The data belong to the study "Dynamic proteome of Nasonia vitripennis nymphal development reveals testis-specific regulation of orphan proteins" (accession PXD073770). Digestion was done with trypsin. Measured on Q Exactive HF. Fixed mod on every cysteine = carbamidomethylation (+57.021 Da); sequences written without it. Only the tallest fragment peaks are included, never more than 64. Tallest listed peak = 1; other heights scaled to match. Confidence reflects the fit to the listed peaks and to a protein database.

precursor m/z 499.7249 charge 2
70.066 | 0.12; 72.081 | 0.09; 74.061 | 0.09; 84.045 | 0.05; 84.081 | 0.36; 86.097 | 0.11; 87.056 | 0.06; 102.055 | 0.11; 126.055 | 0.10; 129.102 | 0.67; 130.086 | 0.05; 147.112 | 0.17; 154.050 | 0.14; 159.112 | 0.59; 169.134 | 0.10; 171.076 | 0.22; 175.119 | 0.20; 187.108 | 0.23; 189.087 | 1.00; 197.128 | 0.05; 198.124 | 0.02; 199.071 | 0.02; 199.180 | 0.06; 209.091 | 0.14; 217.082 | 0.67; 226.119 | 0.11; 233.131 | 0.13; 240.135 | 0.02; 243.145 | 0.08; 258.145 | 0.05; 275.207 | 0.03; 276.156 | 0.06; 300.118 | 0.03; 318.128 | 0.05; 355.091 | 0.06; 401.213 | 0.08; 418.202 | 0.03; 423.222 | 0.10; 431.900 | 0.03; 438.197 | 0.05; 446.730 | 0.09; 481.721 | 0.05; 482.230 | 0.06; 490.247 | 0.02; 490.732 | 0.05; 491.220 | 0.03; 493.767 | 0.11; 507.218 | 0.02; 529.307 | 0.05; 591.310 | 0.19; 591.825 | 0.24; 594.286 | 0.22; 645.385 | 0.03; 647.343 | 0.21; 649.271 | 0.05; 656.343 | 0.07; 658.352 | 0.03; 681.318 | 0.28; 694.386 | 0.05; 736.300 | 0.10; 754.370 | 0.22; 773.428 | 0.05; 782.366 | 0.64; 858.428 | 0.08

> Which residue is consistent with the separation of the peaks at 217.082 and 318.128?
Delta = 101.046; match: threonine (T) (residue mass 101.048).

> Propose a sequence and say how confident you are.
1) SETSGNFEK (99%)

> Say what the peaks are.
147.11	y1
276.16	y2
423.22	y3
594.29	y5
681.32	y6
782.37	y7
217.08	b2
318.13	b3
129.10	y1-H2O
130.09	y1-NH3
258.15	y2-H2O
199.07	b2-H2O
300.12	b3-H2O
189.09	a2
74.06	Imm-T
84.05	Imm-E-H2O
84.08	Imm-K-NH3
87.06	Imm-N
102.06	Imm-E
Probable second peptide in the scan: SVEPVKAEEKPER (3+), giving y1 175.12, b2 187.11, y3 401.21, y4 529.31, y5 658.35, y7 858.43